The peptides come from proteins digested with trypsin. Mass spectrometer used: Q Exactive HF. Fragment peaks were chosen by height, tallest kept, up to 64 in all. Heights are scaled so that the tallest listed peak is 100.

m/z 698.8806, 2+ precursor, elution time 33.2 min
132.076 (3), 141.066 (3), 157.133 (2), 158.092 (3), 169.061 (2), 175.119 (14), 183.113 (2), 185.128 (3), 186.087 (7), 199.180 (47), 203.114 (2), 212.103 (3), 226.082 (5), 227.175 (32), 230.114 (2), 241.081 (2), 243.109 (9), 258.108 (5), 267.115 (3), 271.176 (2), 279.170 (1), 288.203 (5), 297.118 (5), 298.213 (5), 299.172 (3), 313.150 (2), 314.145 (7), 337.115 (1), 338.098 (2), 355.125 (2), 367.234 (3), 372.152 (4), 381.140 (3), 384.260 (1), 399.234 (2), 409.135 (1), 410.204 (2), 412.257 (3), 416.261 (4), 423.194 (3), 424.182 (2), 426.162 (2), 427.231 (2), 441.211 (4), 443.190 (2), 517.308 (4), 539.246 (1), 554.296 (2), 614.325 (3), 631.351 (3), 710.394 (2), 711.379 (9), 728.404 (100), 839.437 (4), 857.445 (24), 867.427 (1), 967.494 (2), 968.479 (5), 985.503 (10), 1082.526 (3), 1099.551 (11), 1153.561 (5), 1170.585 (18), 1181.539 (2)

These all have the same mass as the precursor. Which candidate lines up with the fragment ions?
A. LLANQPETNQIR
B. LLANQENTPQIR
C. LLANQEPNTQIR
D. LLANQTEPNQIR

Option C. Matched ions (b and y): 11 for A, 11 for B, 13 for C and 10 for D.

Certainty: 99%
Peak identities:
  175.119 y(1)
  288.203 y(2)
  416.261 y(3)
  517.308 y(4)
  631.351 y(5)
  728.404 y(6)
  857.445 y(7)
  985.503 y(8)
  1099.551 y(9)
  1170.585 y(10)
  227.175 b(2)
  298.213 b(3)
  412.257 b(4)
  158.092 y(1)-NH3
  271.176 y(2)-NH3
  399.234 y(3)-NH3
  614.325 y(5)-NH3
  710.394 y(6)-H2O
  711.379 y(6)-NH3
  839.437 y(7)-H2O
  967.494 y(8)-H2O
  968.479 y(8)-NH3
  1082.526 y(9)-NH3
  1153.561 y(10)-NH3
  199.180 a(2)
  384.260 a(4)
  157.133 internal LA-CO
  185.128 internal LA
  186.087 internal AN
  212.103 internal PN
  230.114 internal TQ
  243.109 internal NQ
  258.108 internal QE
  299.172 internal LAN
  313.150 internal PNT
  314.145 internal ANQ
  372.152 internal NQE
  427.231 internal LANQ
  441.211 internal PNTQ
  443.190 internal ANQE
  554.296 internal PNTQI